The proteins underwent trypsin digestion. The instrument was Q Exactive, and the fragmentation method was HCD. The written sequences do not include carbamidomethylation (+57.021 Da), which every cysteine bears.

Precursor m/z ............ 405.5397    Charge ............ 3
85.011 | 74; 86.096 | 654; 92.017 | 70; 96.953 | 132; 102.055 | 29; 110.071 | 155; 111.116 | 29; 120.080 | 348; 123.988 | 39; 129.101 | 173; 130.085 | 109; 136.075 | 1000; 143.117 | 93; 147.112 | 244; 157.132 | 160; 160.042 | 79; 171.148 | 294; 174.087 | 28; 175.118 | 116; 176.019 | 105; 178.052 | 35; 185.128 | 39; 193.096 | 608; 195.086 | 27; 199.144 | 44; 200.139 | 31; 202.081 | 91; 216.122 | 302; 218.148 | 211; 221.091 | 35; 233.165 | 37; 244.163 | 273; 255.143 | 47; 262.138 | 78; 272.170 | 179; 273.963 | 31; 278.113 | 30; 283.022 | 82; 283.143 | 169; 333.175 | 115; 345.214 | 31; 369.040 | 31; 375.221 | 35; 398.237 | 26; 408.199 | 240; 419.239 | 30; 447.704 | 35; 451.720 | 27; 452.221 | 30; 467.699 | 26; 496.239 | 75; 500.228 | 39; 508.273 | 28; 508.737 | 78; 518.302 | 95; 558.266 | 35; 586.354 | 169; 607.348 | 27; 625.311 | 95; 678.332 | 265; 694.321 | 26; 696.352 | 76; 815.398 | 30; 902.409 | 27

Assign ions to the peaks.
imm(F) 120.080
a2 171.148
y5 678.332
y6(2+) 408.199
y2 272.170
imm(H) 110.071
y1 175.118
y4 518.302
y8(2+) 508.737
y2-NH3 255.143
b2 199.144
y8-NH3(2+) 500.228
y9(2+) 558.266
y6 815.398
y7(2+) M+1 452.221
y3 419.239
y7(2+) 451.720
y7 902.409

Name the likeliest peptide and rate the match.
#1 VVNSHCVFPR: 99%

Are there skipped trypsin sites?
The peptide contains none.